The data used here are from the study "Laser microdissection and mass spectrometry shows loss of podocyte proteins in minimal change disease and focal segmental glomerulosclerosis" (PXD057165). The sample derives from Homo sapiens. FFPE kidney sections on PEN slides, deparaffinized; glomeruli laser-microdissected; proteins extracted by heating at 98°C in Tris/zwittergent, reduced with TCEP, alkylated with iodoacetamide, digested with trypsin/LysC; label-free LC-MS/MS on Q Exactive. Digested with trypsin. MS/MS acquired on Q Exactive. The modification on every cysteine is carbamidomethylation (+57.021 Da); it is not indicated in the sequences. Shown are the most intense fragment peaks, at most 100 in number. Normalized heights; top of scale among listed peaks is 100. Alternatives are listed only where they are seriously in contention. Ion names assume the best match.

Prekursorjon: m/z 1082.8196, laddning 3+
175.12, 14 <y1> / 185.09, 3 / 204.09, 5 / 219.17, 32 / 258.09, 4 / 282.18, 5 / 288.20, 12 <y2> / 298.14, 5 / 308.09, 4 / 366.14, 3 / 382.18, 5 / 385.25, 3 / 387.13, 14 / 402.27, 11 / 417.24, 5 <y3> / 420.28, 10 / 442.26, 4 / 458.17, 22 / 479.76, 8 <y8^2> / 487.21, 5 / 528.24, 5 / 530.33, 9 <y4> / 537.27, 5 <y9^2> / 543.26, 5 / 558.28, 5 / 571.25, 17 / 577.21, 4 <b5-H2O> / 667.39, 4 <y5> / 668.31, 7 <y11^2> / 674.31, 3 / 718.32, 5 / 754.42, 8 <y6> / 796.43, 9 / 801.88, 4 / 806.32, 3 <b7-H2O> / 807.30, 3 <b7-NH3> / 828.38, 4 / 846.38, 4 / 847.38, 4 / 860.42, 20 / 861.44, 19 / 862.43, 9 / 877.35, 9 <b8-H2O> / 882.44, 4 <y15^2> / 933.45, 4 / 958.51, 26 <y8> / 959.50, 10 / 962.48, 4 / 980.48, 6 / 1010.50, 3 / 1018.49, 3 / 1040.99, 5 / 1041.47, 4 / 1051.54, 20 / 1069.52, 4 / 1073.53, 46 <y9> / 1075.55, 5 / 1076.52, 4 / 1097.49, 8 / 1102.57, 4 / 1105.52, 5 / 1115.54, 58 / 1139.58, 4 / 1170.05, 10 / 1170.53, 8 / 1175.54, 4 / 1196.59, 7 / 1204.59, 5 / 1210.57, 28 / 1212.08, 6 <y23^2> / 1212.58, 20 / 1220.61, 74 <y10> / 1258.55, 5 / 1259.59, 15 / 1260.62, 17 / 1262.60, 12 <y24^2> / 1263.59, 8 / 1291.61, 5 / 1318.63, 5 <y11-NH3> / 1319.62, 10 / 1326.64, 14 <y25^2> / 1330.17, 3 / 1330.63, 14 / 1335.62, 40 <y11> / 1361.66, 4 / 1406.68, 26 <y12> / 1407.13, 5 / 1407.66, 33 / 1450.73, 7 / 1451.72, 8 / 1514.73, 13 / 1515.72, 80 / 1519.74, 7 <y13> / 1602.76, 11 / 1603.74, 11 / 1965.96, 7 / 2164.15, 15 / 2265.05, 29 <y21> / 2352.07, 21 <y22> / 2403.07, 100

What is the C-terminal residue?
Arginine, R.

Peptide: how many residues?
The peptide has 30 residues.

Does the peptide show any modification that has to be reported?
Yes, list deamidation on N22.

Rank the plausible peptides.
EGTFCQTASGQDGSGPFLADFN[+0.9840]GFSHLELR
Estimated probability: 0.99

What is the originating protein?
Agrin (AGRN, O00468), residues 1620 to 1649.